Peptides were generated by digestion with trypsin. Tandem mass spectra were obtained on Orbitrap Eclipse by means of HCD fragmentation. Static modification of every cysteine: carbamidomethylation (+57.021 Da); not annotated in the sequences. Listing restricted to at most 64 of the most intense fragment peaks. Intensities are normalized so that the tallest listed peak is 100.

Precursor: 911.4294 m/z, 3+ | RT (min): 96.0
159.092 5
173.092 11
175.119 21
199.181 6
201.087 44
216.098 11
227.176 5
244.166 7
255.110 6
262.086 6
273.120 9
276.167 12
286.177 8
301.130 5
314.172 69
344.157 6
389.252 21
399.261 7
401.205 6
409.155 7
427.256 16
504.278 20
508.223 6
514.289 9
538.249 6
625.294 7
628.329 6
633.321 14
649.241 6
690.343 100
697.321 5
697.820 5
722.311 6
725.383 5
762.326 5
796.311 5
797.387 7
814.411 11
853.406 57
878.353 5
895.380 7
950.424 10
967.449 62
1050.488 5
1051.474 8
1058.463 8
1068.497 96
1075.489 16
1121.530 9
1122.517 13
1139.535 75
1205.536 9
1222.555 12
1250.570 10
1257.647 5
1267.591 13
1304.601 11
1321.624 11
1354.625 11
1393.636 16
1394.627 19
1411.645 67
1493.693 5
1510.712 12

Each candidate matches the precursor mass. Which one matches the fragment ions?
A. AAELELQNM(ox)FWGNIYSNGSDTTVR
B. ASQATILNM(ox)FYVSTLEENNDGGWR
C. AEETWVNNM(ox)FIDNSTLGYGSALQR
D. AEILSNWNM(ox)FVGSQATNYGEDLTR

D, peptide AEILSNWNM(ox)FVGSQATNYGEDLTR. b and y ions with a match: 1 for A, 1 for B, 2 for C and 23 for D.

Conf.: 99%
Fragment ions: immonium W (159.092); a2 (173.092); y1 (175.119); internal IL-CO (199.181); b2 (201.087); internal SQ (216.098); internal IL (227.176); internal GSQ-H2O (255.110); internal NM(ox) (262.086); internal GSQ (273.120); y2 (276.167); a3 (286.177); internal NW (301.130); b3 (314.172); internal GSQA (344.157); y3 (389.252); a4 (399.261); internal NM(ox)F (409.155); b4 (427.256); y4 (504.278); internal NM(ox)FV (508.223); b5 (514.289); y11-H2O++ (625.294); b6 (628.329); y5 (633.321); y6 (690.343); y13-H2O++ (697.321); y13-NH3++ (697.820); b7-NH3 (797.387); b7 (814.411); y7 (853.406); y8-NH3 (950.424); y8 (967.449); y9-H2O (1050.488); y9-NH3 (1051.474); b9-NH3 (1058.463); y9 (1068.497); b9 (1075.489); y10-H2O (1121.530); y10-NH3 (1122.517); y10 (1139.535); b10-NH3 (1205.536); b10 (1222.555); y11-NH3 (1250.570); y11 (1267.591); b11-NH3 (1304.601); b11 (1321.624); y12 (1354.625); y13-H2O (1393.636); y13-NH3 (1394.627); y13 (1411.645); y14-NH3 (1493.693); y14 (1510.712)